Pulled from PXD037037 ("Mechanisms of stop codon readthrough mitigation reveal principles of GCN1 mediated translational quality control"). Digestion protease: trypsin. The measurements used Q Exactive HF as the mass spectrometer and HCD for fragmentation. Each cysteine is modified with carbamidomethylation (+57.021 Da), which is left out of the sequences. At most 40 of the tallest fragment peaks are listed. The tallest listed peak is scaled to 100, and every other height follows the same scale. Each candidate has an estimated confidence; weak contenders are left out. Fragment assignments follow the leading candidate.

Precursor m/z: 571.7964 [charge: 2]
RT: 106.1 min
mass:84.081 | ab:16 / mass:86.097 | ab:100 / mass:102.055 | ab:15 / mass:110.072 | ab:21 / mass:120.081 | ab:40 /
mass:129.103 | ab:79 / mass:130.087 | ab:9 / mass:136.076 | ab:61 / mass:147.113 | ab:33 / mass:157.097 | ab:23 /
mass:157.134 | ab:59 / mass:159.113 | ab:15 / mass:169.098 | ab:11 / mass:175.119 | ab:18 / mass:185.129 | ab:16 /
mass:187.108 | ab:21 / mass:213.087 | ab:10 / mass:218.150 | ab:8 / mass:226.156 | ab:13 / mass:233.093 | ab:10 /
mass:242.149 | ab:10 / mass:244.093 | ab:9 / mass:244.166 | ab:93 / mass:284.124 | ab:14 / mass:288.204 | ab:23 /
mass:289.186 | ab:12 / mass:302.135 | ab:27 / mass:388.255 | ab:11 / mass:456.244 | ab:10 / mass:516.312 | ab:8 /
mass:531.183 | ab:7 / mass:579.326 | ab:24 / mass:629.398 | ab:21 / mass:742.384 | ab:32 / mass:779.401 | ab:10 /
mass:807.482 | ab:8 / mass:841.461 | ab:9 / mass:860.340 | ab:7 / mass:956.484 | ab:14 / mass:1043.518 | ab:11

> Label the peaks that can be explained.
y1 +R = 175.119; y5 = 579.326; y6 +Y = 742.384; y7 +V = 841.461; y8 +D = 956.484; y9 +S = 1043.518; b2 +VS = 187.108; b3 +D = 302.135; b2-H2O = 169.098; b3-H2O = 284.124; a2 = 159.113; immonium L/I = 86.097; immonium F = 120.081; immonium Y = 136.076

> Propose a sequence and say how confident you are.
VSDVYGFLSR
Estimated confidence: 99%
Likely co-fragmented peptide: GVENILQVAAK, charge 2, m/z 571.33; its peaks: y1 = 147.113; b2 = 157.097; y2 = 218.150; y3 = 289.186; y4 = 388.255; y5 = 516.312; y6 = 629.398